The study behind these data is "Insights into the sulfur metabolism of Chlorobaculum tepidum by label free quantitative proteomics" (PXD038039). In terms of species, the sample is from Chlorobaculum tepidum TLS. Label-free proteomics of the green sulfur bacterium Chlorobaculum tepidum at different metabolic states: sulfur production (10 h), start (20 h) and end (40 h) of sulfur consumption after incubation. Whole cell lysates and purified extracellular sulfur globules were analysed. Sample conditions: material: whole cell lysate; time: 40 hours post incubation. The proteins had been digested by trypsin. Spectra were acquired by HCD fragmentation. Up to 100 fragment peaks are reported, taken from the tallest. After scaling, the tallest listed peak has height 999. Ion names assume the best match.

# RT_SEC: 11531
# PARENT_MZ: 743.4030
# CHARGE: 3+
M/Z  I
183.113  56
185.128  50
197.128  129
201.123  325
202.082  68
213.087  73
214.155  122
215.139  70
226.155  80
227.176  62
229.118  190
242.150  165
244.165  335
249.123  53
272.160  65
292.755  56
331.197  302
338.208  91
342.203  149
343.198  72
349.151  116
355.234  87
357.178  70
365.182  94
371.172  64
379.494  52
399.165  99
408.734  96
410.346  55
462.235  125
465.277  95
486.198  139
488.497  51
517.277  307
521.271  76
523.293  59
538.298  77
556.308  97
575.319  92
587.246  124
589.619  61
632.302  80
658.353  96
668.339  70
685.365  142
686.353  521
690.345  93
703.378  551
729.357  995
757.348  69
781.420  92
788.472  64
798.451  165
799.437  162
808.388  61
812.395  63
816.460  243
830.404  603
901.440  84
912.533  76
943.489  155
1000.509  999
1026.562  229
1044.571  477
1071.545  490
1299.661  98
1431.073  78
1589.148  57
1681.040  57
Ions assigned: [(244.165, "y2"), (331.197, "y3"), (517.277, "y4"), (632.302, "y5"), (729.357, "y6"), (365.182, "y6^2"), (830.404, "y7"), (943.489, "y8"), (1000.509, "y9"), (1071.545, "y10"), (1299.661, "y12"), (242.150, "b2"), (355.234, "b3"), (556.308, "b5"), (703.378, "b6"), (816.460, "b7"), (1044.571, "b9"), (226.155, "y2-H2O"), (812.395, "y7-H2O"), (338.208, "b3-NH3"), (538.298, "b5-H2O"), (685.365, "b6-H2O"), (686.353, "b6-NH3"), (798.451, "b7-H2O"), (799.437, "b7-NH3"), (1026.562, "b9-H2O"), (214.155, "a2"), (183.113, "int(LS-H2O)"), (185.128, "int(IA)"), (197.128, "int(IT-H2O)"), (201.123, "int(LS)"), (202.082, "int(SN)"), (213.087, "int(PD)"), (215.139, "int(IT)"), (227.176, "int(LL)"), (229.118, "int(ID)"), (272.160, "int(GIT)"), (342.203, "int(LID)"), (343.198, "int(AGIT)"), (349.151, "int(SNF)"), (357.178, "int(DIAG)"), (371.172, "int(WSP)"), (399.165, "int(PDW)"), (462.235, "int(LSNF)"), (486.198, "int(PDWS)")]
Suggested sequence: QLLSNFLIDIAGITPDWSPK, probability 99%
Mods: none | Chemical formula: C104H162N24O30 | Precursor mass error: -0.8 ppm | Share of listed intensity explained: 85% | Bond coverage: 16 of 19 | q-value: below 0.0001 | Organism: Chlorobaculum tepidum